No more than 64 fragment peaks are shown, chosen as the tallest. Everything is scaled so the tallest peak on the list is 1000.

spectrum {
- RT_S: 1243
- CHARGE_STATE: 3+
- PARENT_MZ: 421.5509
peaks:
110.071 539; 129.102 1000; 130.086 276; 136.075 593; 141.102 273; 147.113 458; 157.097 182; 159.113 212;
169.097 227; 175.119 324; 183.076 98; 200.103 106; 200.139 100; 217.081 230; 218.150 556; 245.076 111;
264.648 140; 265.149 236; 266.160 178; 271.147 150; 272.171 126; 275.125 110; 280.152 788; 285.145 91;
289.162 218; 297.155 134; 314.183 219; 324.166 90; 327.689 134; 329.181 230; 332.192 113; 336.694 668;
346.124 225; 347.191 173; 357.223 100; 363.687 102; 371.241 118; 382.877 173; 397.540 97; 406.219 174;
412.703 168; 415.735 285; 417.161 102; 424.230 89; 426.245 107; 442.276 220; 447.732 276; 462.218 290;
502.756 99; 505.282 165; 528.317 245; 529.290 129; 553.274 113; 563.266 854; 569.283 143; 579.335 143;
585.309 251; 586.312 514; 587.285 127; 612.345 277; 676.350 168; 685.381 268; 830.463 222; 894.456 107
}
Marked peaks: 147.113: y1 | 218.150: y2 | 347.191: y3 | 462.218: y4 | 563.266: y5 | 676.350: y6 | 266.160: b2 | 424.230: b4 | 129.102: y1-H2O | 130.086: y1-NH3 | 200.139: y2-H2O | 329.181: y3-H2O | 406.219: b4-H2O | 569.283: b5-H2O | 285.145: b5-H2O++ | 346.124: TN[+0.9840]E internal | 417.161: TN[+0.9840]EA internal | 110.071: immonium H | 136.075: immonium Y
ID: HKGTYLTN[+0.9840]EAK
Reliability: very high
Mods: deamidation on N8
Elemental formula: C55H87N15O19
Share of listed intensity explained: 40%
Backbone bonds with an ion: 8 of 10
Source protein: Cell adhesion molecule 2 (CADM2, Q8N3J6)
Residues: 395-405
Species: Homo sapiens
Observed mass: 1261.631 Da
Stretches of unproven order: H1-K2, G3-T4

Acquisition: Taxonomy: Homo sapiens. Experimental condition: clinical group: histologically normal; time: adult; material: frontal cortex; extract: basic reversed-phase peptide fractionation; method: basic reversed-phase fractionation, LTQ Orbitrap Elite; fraction: 07. Proteins were subjected to digestion with trypsin. MS/MS fragmentation: HCD.